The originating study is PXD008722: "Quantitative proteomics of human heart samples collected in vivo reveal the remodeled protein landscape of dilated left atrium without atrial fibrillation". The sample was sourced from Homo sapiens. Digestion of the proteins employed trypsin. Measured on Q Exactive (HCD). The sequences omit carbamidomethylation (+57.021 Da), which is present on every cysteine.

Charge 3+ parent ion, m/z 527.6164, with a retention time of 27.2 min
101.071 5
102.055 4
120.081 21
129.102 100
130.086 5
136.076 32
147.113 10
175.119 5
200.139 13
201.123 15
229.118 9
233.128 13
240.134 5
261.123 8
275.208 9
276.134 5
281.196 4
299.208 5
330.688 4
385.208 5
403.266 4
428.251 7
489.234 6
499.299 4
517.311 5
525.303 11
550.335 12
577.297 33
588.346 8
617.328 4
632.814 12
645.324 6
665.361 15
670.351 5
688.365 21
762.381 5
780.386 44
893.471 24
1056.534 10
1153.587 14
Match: AKVQ(+0.98)PYLDDFQKK
Confidence in the match: 0.99
PTMs: deamidation on Q4
Formula: C73H113N17O22
Monoisotopic mass: 1579.8246 Da
Error: +1.7 ppm
Protein match: Apolipoprotein A-I (APOA1, P02647)
Position in protein: 119-131
Species: Homo sapiens
Stretches of unproven order: A1-K2
Peak identities:
mz,ion
101.071,immonium Q
120.081,immonium F
129.102,y1-H2O
130.086,y1-NH3
136.076,immonium Y
147.113,y1
200.139,b2
201.123,internal VQ(+0.98)-CO
229.118,internal VQ(+0.98)
233.128,internal PY-CO
261.123,internal PY
275.208,y2
276.134,internal FQ
281.196,b3-H2O
299.208,b3
403.266,y3
428.251,b4
489.234,internal VQ(+0.98)PY
525.303,b5
550.335,y4
577.297,y9(2+)
632.814,y10-H2O(2+)
665.361,y5
670.351,b6-H2O
688.365,b6
762.381,y6-H2O
780.386,y6
893.471,y7
1056.534,y8
1153.587,y9